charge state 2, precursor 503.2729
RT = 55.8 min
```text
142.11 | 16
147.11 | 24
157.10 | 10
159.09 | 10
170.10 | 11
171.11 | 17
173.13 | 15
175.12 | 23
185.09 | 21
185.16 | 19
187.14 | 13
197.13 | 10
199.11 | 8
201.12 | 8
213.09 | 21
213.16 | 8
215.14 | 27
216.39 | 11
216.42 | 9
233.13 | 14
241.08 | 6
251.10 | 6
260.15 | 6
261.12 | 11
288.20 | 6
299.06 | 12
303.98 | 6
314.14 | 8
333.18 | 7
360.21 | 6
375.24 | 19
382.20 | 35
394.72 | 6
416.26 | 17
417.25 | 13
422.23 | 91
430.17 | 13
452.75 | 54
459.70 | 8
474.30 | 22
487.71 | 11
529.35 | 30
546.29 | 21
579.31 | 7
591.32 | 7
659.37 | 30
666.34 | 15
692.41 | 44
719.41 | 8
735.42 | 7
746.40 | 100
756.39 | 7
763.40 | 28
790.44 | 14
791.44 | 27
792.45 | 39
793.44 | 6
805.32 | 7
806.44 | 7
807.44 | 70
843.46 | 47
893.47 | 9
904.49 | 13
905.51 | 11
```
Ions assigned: a2 at 171.11, y1 at 175.12, b2 at 199.11, y2 at 288.20, b3 at 314.14, y3 at 416.26, y7²⁺ at 452.75, y4 at 529.35, y5 at 692.41, y6 at 807.44, y7 at 904.49
Shortlist:
1. TPDYLQIR (99%)
Modifications: none
Elemental formula: C45H72N12O14
Monoisotopic mass: 1004.5291 Da
Matched intensity: 24%
Cleavages seen: 7 of 7
From protein: Collagen beta(1-O)galactosyltransferase 2 (COLGALT2, F1N0V8)
Position in protein: 215-222
Observed mass: 1004.531 Da
Residues the ladder does not order: none
Looks chimeric with: YPSLELER (2+, m/z 503.76): b2 at 261.12, y3 at 417.25, y4 at 546.29, y5 at 659.37, y6 at 746.40, y7 at 843.46

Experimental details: The material is from Bos taurus. Sample details: material: testes parenchyma. Proteolysis was carried out with trypsin. Mass spectrometer Q Exactive, fragmentation HCD.